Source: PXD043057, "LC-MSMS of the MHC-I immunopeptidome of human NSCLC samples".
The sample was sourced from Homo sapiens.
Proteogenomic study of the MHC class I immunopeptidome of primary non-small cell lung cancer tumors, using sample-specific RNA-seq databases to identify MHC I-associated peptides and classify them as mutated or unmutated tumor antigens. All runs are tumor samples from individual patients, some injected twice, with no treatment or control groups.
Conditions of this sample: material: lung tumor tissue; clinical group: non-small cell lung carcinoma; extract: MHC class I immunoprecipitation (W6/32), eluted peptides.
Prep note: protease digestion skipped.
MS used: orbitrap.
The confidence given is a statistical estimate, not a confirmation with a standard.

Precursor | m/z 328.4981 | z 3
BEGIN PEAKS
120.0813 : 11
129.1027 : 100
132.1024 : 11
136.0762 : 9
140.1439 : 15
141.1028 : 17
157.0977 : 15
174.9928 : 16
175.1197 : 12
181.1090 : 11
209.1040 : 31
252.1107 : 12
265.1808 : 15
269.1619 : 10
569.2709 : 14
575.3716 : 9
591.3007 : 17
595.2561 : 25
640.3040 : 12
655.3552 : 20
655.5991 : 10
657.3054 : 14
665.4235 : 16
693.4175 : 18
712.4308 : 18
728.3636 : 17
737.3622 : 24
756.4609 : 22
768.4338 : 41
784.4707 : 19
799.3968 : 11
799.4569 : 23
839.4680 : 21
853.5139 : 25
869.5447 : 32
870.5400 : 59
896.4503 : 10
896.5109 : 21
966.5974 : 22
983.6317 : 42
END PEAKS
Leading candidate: SPAHAHNHL
Estimated probability: 0.90
Other possibilities: nothing close
Modified residues: none
Elemental formula: C42H62N16O12
Calculated monoisotopic mass: 982.4733 Da
Matched intensity: 11%
Backbone bonds with an ion: 6 of 8
Protein: Zinc finger SWIM domain-containing protein 8 (ZSWIM8, A7E2V4)
Organism: Homo sapiens
Ion assignments: 728.3636 (y6), 591.3007 (y5), 157.0977 (a2), 799.3968 (y7), 132.1024 (y1), 896.4503 (y8), 269.1619 (y2)